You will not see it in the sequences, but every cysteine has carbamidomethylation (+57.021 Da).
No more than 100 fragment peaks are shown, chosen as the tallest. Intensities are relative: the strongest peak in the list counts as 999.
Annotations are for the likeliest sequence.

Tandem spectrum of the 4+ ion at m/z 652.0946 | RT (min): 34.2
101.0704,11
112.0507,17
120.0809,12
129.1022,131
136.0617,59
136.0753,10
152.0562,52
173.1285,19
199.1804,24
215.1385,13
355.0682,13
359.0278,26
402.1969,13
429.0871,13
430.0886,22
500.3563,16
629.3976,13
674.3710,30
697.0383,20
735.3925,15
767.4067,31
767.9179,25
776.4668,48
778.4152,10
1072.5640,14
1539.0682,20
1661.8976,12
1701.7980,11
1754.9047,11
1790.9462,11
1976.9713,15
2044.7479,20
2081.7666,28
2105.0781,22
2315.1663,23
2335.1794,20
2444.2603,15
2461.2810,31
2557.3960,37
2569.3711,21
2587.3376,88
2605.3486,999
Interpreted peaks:
y(4): 500.3563
y(5) +E: 629.3976
y(6) +F: 776.4668
y(11)^2: 674.3710
y(13)^2 +GE: 767.4067
y(14) +K: 1661.8976
y(15) +E: 1790.9462
y(18) +KGE: 2105.0781
y(19)^3 +V: 735.3925
y(20)^3 +E: 778.4152
y(21) +K: 2461.2810
b(4): 402.1969
b(10): 1072.5640
b(16): 1701.7980
b(18) +KF: 1976.9713
y(21)-NH3: 2444.2603
precursor: 2605.3486
immonium Q: 101.0704
immonium F: 120.0809
Match: SGKEVKGEEKGENQNSKFEVRLL
Reliability: 99%
Not ruled out: none in contention
Monoisotopic mass: 2604.3507 Da
Precursor mass error: -0.6 ppm
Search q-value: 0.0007
Measured neutral mass: 2604.349 Da
Order not fixed by the main ion series: S1-G2, K6-E8, G11-E12, N13-S16, V20-L23

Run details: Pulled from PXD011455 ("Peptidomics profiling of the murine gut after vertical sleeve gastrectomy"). The sample originates from Mus musculus. Experimental condition: extract: 80% acetonitrile supernatant, HLB solid phase extraction, reduced and alkylated peptides. Was there a digestion step? No, the peptides were measured without protease treatment. Instrument of acquisition: Q Exactive.